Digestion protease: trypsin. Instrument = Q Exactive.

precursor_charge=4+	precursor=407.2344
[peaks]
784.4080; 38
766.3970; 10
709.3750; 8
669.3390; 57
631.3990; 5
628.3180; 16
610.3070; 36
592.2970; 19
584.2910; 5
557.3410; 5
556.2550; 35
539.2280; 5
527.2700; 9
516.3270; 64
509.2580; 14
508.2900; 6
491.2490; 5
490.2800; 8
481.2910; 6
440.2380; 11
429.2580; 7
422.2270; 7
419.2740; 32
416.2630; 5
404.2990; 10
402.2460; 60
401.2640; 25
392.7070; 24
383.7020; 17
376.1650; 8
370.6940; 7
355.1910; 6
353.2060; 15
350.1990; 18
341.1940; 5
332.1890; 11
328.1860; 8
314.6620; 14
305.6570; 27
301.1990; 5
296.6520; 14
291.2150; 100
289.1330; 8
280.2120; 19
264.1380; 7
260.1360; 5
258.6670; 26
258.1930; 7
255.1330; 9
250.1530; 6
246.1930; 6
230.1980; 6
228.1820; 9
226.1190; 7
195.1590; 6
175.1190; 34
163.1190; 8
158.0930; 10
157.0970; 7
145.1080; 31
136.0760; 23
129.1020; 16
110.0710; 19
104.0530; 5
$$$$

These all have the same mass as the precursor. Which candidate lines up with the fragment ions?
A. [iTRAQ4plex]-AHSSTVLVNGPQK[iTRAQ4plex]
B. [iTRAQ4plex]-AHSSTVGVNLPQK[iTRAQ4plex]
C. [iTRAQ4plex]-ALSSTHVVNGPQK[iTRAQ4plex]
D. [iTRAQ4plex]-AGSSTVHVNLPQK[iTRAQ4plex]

Final answer: B, [iTRAQ4plex]-AHSSTVGVNLPQK[iTRAQ4plex].

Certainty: confident
Marked peaks: 291.22: y1+, 419.27: y2+, 516.33: y3+, 258.67: y3++, 353.21: b2+, 440.24: b3+, 527.27: b4+, 264.14: b4++, 628.32: b5+, 314.66: b5++, 784.41: b7+, 392.71: b7++, 401.26: y2-H2O+, 402.25: y2-NH3+, 250.15: y3-NH3++, 422.23: b3-H2O+, 509.26: b4-H2O+, 255.13: b4-H2O++, 610.31: b5-H2O+, 305.66: b5-H2O++, 709.38: b6-H2O+, 355.19: b6-H2O++, 766.40: b7-H2O+, 383.70: b7-H2O++, 129.10: internal-VG-CO, 157.10: internal-VG, 226.12: internal-PQ, 110.07: H immonium, 145.11: tag ion